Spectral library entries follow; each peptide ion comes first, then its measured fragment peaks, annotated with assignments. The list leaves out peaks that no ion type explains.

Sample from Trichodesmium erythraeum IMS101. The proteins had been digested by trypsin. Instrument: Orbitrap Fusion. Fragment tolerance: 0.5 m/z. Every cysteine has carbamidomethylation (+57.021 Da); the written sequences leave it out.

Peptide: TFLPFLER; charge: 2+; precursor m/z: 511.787
175.1 | 18 (y1); 221.1 | 78 (a2); 249.1 | 33 (b2); 331.1 | 12 (y5²⁺); 344.1 | 5 (b3-H2O); 400.2 | 4 (y3-NH3)
417.2 | 9 (y3); 418.2 | 3 (y3 isotope); 441.2 | 4 (b4-H2O); 547.3 | 4 (y4-NH3); 564.3 | 21 (y4); 565.2 | 6 (y4 isotope)
644.3 | 9 (y5-NH3); 661.3 | 100 (y5); 774.4 | 22 (y6); 775.4 | 13 (y6 isotope)
Assignment confidence: 99%

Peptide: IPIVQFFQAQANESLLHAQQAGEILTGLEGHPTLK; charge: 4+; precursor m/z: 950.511
183.2 | 17 (a2); 211.2 | 30 (b2); 324.2 | 19 (b3); 395.3 | 12 (a4); 423.3 | 36 (b4); 424.3 | 12 (b4 isotope)
440.3 | 20 (y4-H2O); 458.3 | 81 (y4); 459.3 | 24 (y4 isotope); 551.4 | 32 (b5); 552.3 | 10 (b5 isotope); 577.3 | 12 (y5-H2O)
583.3 | 10 (y11²⁺); 595.3 | 28 (y5); 596.4 | 11 (y5 isotope); 652.4 | 38 (y6); 653.4 | 18 (y6 isotope); 698.4 | 36 (b6)
699.5 | 16 (b6 isotope); 763.4 | 11 (y7-H2O); 781.4 | 41 (y7); 782.4 | 20 (y7 isotope); 845.5 | 18 (b7); 846.5 | 10 (b7 isotope)
894.5 | 21 (y8); 895.5 | 13 (y8 isotope); 973.5 | 25 (b8); 1000.5 | 8 (y19²⁺); 1034.5 | 11 (y10-H2O or y29³⁺); 1035.5 | 16 (y10-NH3)
1036.5 | 11 (y10-NH3 isotope); 1044.6 | 16 (b9); 1045.6 | 12 (b9 isotope); 1052.6 | 100 (y10); 1053.5 | 71 (y10 isotope); 1165.7 | 51 (y11)
1166.6 | 39 (y11 isotope); 1261.6 | 39 (b23²⁺); 1278.7 | 23 (y12 or y24²⁺)
Assignment confidence: 99%

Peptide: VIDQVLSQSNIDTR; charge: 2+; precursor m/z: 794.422
175.1 | 12 (y1); 185.1 | 35 (a2); 213.1 | 13 (b2); 276.1 | 80 (y2); 328.2 | 19 (b3); 391.2 | 7 (y3)
428.2 | 6 (a4); 439.3 | 8 (b4-NH3); 456.2 | 27 (b4); 457.2 | 6 (b4 isotope); 527.3 | 11 (a5); 555.3 | 12 (b5)
556.4 | 6 (b5 isotope); 618.3 | 10 (y5); 705.4 | 12 (y6); 833.4 | 17 (y7); 902.4 | 11 (y8-H2O); 920.4 | 74 (y8)
1016.4 | 6 (y9-NH3); 1033.5 | 100 (y9); 1132.5 | 33 (y10); 1133.5 | 18 (y10 isotope); 1260.6 | 6 (y11); 1375.6 | 21 (y12)
1376.6 | 12 (y12 isotope)
Assignment confidence: 99%

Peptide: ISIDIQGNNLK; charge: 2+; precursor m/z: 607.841
147.2 | 27 (y1); 173.1 | 43 (a2); 183.1 | 16 (b2-H2O); 201.2 | 63 (b2); 286.1 | 22 (a3); 296.2 | 17 (b3-H2O)
357.2 | 19 (y3-NH3); 401.3 | 18 (a4); 411.2 | 17 (b4-H2O); 429.2 | 43 (b4); 488.3 | 18 (y4); 527.3 | 20 (y5-H2O)
528.3 | 30 (y5-NH3); 545.3 | 96 (y5); 546.3 | 26 (y5 isotope); 655.3 | 19 (y6-H2O); 656.3 | 57 (y6-NH3); 673.3 | 54 (y6)
674.4 | 19 (y6 isotope); 710.3 | 25 (b7-NH3); 769.4 | 43 (y7-NH3); 786.4 | 65 (y7); 787.4 | 31 (y7 isotope); 884.5 | 19 (y8-NH3)
901.4 | 100 (y8); 902.4 | 36 (y8 isotope); 1014.5 | 31 (y9); 1015.5 | 18 (y9 isotope); 1101.5 | 61 (y10); 1102.5 | 26 (y10 isotope)
Assignment confidence: 99%